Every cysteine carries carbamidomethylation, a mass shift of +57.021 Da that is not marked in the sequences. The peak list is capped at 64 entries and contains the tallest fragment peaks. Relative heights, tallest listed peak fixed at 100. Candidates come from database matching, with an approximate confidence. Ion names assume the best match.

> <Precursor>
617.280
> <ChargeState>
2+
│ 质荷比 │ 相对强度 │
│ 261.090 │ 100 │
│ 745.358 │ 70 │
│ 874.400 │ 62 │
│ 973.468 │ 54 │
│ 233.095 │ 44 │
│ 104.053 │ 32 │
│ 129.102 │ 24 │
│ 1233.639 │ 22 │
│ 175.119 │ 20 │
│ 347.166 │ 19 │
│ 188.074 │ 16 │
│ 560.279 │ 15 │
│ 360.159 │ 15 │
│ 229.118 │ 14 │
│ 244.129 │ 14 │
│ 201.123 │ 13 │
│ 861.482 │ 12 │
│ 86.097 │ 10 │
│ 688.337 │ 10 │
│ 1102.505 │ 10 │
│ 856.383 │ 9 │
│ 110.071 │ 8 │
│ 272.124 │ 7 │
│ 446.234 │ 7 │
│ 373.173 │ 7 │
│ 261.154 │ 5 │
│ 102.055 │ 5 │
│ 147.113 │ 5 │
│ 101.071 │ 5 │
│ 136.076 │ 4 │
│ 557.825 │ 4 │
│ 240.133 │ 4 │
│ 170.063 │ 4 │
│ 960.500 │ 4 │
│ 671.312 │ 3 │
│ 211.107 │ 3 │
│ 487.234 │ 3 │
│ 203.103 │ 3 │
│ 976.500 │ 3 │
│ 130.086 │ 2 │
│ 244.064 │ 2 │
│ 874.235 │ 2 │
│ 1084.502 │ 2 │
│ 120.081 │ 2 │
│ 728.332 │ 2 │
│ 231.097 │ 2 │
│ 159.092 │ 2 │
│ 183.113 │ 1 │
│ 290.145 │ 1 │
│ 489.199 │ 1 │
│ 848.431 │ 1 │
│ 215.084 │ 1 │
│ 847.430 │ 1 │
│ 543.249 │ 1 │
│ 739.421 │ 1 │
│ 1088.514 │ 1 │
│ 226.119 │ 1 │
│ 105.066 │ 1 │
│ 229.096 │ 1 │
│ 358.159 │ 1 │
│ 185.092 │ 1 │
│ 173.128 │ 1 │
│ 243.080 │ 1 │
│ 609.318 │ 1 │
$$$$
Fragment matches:
101.071: immonium Q
102.055: immonium E
104.053: immonium M
175.119: y1
201.123: internal EV-CO
211.107: internal EV-H2O
229.118: internal EV
233.095: a2
243.080: b2-H2O
261.090: b2
272.124: internal VGD
290.145: y2
347.166: y3
358.159: internal EVE
360.159: b3
446.234: y4
487.234: y9^2
489.199: b4
543.249: y5-NH3
560.279: y5
671.312: y6-NH3
688.337: y6
728.332: y7-NH3
745.358: y7
856.383: y8-H2O
874.400: y8
973.468: y9
1084.502: y10-H2O
1102.505: y10
Assignment: MEVEGQNVGDR
Match probability: 0.99
Elemental formula: C48H80N16O20S | Explained intensity: 75% | Backbone bonds with an ion: 10 of 10 | Protein: Tetratricopeptide repeat protein 38 (NEMVEDRAFT_v1g157950, A7RFK6) | Location: 298-308 | Taxon: Nematostella vectensis | Precursor neutral mass: 1232.545 Da

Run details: Material from Nematostella vectensis was analysed. Protease: trypsin. Recorded on Q Exactive. The software merged each recognised isotope cluster into one peak at charge 1.